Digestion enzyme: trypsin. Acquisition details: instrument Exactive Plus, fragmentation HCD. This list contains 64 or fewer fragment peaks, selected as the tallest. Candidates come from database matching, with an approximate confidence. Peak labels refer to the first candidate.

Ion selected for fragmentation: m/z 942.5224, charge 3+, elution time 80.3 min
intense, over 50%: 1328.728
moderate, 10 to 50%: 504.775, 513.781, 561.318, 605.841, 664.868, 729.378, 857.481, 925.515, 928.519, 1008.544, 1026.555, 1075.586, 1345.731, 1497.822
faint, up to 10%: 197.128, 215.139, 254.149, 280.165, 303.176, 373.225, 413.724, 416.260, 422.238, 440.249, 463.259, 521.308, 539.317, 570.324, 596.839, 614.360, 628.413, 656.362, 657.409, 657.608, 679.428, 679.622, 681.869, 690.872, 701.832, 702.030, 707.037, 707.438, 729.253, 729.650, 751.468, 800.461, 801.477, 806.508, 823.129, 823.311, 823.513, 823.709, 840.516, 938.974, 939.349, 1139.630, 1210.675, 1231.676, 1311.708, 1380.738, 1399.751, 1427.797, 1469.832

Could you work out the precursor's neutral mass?
2824.545 Da, i.e. (m/z − 1.00728) × 3.

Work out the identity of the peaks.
[(303.176, "y3"), (416.260, "y4"), (628.413, "y6"), (800.461, "y8"), (857.481, "y9"), (928.519, "y10"), (1075.586, "y11"), (1231.676, "y13"), (1328.728, "y14"), (664.868, "y14^2"), (1427.797, "y15"), (614.360, "b6"), (413.724, "b8^2"), (925.515, "b9"), (463.259, "b9^2"), (1026.555, "b10"), (513.781, "b10^2"), (1139.630, "b11"), (570.324, "b11^2"), (1210.675, "b12"), (605.841, "b12^2"), (656.362, "b13^2"), (1497.822, "b15"), (1008.544, "b10-H2O"), (504.775, "b10-H2O^2"), (561.318, "b11-H2O^2"), (596.839, "b12-H2O^2"), (1380.738, "b14-H2O"), (690.872, "b14-H2O^2"), (1469.832, "a15"), (197.128, "PV internal"), (215.139, "TI internal"), (254.149, "VPG internal")]

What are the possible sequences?
RGTISVDPVTLATSVPGVFAGGDIVLGAR
Reliability: near certain

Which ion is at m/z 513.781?
The ion b10^2 gives the peak at m/z 513.781; it corresponds to the first 10 residues (RGTISVDPVT), charge 2+.